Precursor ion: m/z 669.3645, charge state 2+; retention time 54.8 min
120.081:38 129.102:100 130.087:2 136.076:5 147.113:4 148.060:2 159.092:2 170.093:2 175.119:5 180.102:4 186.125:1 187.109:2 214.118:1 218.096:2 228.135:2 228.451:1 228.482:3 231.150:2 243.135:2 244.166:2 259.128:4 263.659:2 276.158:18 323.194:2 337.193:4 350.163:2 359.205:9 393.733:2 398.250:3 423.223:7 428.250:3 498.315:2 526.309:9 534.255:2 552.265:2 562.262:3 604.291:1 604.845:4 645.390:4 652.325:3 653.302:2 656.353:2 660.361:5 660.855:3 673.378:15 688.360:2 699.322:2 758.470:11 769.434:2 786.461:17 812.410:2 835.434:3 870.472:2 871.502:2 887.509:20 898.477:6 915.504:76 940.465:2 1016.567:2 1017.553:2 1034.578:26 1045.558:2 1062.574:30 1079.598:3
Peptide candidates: {"RLQQFLEFKE": "99%"}
Modifications: none
Elemental formula: C62H96N16O17
Precursor mass error: +0.4 ppm
Matched intensity: 61%
Cleavages seen: 7 of 9
Ion assignments: 915.504 is b7, 120.081 is imm F, 1062.574 is b8, 1034.578 is a8, 887.509 is a7, 276.158 is y2, 786.461 is b6, 673.378 is b5, 758.470 is a6, 526.309 is b4, 423.223 is y3, 898.477 is b7-17, 660.361 is precursor-18^2, 337.193 is b5^2, 259.128 is y2-17, 660.855 is precursor-17^2, 398.250 is b3, 243.135 is internal-LE, 534.255 is y4-18, 812.410 is y6, 148.060 is y1, 552.265 is y4, 769.434 is b6-17, 393.733 is b6^2, 656.353 is b5-17, 498.315 is a4

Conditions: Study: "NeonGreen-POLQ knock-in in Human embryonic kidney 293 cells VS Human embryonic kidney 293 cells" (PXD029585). Sample from Homo sapiens. Recorded for this sample: strain: HEK-293T; material: nuclear extract; extract: mNeonGreen-Trap immunoprecipitation. Protein cleavage by trypsin. Spectra were acquired by HCD fragmentation; the instrument was Orbitrap Exploris 480.